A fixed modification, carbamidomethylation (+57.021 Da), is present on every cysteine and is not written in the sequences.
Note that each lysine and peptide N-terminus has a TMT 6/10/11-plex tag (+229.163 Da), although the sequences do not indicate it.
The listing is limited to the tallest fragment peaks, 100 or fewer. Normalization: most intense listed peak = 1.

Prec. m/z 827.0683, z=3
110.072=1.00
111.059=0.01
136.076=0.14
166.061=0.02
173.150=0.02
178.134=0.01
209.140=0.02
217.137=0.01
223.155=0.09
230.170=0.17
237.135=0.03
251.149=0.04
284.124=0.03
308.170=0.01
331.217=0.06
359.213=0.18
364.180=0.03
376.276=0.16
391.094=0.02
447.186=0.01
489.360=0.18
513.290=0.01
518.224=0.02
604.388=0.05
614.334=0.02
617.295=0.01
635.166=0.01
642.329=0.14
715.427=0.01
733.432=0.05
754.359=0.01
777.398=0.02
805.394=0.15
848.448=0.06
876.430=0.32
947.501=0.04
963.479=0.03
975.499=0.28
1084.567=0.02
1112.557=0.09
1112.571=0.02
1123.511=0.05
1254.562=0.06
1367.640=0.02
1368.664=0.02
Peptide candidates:
- EPGEYAVHIMCDDEDIK (prob. 99%)
PTMs: only the fixed ones
Calculated mass: 2478.1813 Da
Bond coverage: 15 of 16
Source protein: Filamin-B (FLNB, O75369)
Residues: 612-628
Organism: Homo sapiens
Measured neutral mass: 2478.183 Da
Ion assignments: 110.072 -> H immonium, 876.430 -> b_6, 975.499 -> b_7, 489.360 -> y_2, 359.213 -> b_1, 230.170 -> whole tag, 376.276 -> y_1, 805.394 -> b_5, 136.076 -> Y immonium, 642.329 -> b_4, 223.155 -> internal HI-CO, 1112.557 -> b_8, 848.448 -> y_5, 331.217 -> a_1, 1254.562 -> y_8, 733.432 -> y_4, 604.388 -> y_3, 1123.511 -> y_7, 947.501 -> a_7, 251.149 -> internal HI, 963.479 -> y_6, 237.135 -> internal VH, 284.124 -> internal PGE, 518.224 -> internal PGEYA, 1084.567 -> a_8, 1367.640 -> y_9, 391.094 -> internal CDD, 209.140 -> internal VH-CO, 777.398 -> a_5, 614.334 -> a_4, 513.290 -> b_3, 617.295 -> internal PGEYAV, 308.170 -> internal AVH, 447.186 -> internal PGEY

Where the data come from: Origin (species): Homo sapiens. Experimental condition: material: secretome (cell culture supernatant). The enzyme used for digestion was trypsin. The instrument in this experiment was Q Exactive.